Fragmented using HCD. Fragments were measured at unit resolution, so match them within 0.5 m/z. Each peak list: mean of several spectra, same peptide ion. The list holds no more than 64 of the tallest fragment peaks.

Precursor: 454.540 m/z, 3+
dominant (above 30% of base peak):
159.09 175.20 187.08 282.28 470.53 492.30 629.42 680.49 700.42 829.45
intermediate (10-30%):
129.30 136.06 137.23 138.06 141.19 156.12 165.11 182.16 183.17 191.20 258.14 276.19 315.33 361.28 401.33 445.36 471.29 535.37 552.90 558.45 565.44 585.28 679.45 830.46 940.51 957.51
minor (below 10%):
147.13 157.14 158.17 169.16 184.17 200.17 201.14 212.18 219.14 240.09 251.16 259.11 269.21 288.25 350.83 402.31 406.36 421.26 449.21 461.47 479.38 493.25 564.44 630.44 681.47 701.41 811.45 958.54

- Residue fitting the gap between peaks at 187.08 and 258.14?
  Difference 71.06, in line with alanine (A) (residue mass 71.04).

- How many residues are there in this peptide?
  11 residues in total.

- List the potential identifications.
  - DAAFQEAHMWR (prob. 99%)

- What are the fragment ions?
  immonium W = 159.09; b2-18 = 169.16; y1 = 175.20; b2 = 187.08; b3-18 = 240.09; b3 = 258.14; y4^2+ = 315.33; y5^2+ = 350.83; y2 = 361.28; y6-18^2+ = 406.36; y7^2+ = 479.38; y3 = 492.30; y3 M+1 = 493.25; y8^2+ = 552.90; b10-18^2+ = 585.28; y4 = 629.42; y4 M+1 = 630.44; y5 = 700.42; y5 M+1 = 701.41; y6-18 = 811.45; y6 = 829.45; y6 M+1 = 830.46; y7-17 = 940.51; y7 = 957.51; y7 M+1 = 958.54

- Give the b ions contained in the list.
  b2 and b3.

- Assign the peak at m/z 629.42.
  You are looking at y4 at m/z 629.42, which corresponds to the last 4 residues (HMWR), charge 1+.

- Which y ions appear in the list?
  y1, y2, y3, y4, y5, y6, y7 and y8.